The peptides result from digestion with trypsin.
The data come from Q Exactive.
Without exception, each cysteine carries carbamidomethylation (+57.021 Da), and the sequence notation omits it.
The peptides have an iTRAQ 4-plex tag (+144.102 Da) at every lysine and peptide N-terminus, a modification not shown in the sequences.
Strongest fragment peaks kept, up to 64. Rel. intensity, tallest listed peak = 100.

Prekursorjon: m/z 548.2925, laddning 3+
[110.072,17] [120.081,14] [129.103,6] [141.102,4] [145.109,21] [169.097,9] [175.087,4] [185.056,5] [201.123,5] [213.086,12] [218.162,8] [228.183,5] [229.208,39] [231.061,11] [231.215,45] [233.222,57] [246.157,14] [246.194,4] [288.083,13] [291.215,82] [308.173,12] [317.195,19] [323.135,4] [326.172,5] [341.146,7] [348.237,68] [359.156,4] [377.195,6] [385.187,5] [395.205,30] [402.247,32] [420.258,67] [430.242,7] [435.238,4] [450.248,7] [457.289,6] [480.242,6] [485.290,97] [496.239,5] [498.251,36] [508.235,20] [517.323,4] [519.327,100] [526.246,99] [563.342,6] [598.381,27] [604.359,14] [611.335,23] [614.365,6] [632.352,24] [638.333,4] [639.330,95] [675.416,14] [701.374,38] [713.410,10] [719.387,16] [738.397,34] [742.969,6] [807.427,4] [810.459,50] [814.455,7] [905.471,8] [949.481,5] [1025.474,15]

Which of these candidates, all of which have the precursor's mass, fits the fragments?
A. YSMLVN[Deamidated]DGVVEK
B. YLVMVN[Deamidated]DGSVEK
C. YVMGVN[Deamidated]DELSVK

Chosen: A (YSMLVN[Deamidated]DGVVEK).

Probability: 95%
Labelled peaks: 291.22 (y1), 420.26 (y2), 519.33 (y3), 675.42 (y5), 905.47 (y7), 308.17 (b1), 395.21 (b2), 526.25 (b3), 639.33 (b4), 738.40 (b5), 1025.47 (b8), 402.25 (y2-H2O), 377.20 (b2-H2O), 508.24 (b3-H2O), 498.25 (a3), 611.34 (a4), 231.06 (internal N[Deamidated]D), 288.08 (internal N[Deamidated]DG), 145.11 (whole tag)